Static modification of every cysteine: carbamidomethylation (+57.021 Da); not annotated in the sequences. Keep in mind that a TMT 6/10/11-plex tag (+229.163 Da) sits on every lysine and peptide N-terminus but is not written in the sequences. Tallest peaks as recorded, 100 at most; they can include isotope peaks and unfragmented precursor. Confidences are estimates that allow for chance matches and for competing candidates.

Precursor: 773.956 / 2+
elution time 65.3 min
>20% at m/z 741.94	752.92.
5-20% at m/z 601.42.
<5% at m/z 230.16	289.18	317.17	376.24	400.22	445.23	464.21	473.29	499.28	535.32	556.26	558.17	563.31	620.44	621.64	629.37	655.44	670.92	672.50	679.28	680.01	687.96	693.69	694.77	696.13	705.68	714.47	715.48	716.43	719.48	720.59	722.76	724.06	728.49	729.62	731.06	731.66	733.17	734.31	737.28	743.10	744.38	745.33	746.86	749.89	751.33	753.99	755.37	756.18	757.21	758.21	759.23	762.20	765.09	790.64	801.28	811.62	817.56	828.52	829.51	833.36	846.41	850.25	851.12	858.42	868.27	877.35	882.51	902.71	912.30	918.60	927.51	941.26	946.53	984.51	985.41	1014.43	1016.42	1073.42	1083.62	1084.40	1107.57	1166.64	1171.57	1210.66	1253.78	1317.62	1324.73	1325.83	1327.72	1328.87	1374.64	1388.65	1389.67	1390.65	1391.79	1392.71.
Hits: {"SM(ox)VGVNLPQK": 0.90}
Modified residues: oxidation on M2
Calculated mass: 1545.8954 Da
Bond coverage: 4 of 9
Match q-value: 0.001
Protein match: Phosphoglycerate kinase 1 (PGK1, P00558)
Position in protein: 175-184
Protein's organism: Homo sapiens
Measured neutral mass: 1545.897 Da
Specificity: one end was not made by the enzyme
Residues whose order the peaks leave open: S1-V3, G4-V5, P8-K10
Peak assignments:
m/z 601.42: y3
m/z 714.47: y4
m/z 715.48: y4+i
m/z 765.09: parent-H2O^2
m/z 828.52: y5
m/z 829.51: y5+i
m/z 946.53: b7
m/z 984.51: y7
m/z 985.41: y7+i

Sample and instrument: Taxon: Homo sapiens. Urea lysis, reduction/alkylation, methanol/chloroform precipitation, LysC/trypsin digestion, TMT 11-plex labelling, high-pH reversed-phase fractionation into 24 pooled fractions; nanoLC 190 min gradient on Orbitrap Fusion Lumos. Conditions of this sample: run type: fraction series; strain: Jurkat; material: cells; health: T-cell acute lymphoblastic leukemia cell line; time: 4 hours; tmt channels: vehicle (DMSO) x3, ALV1 1 µM, ALV2 1 µM; fraction: 1. Digestion of the proteins employed trypsin. Which instrument and fragmentation? Orbitrap Fusion Lumos and CID. The fragment scans are low resolution (about ±0.5 m/z).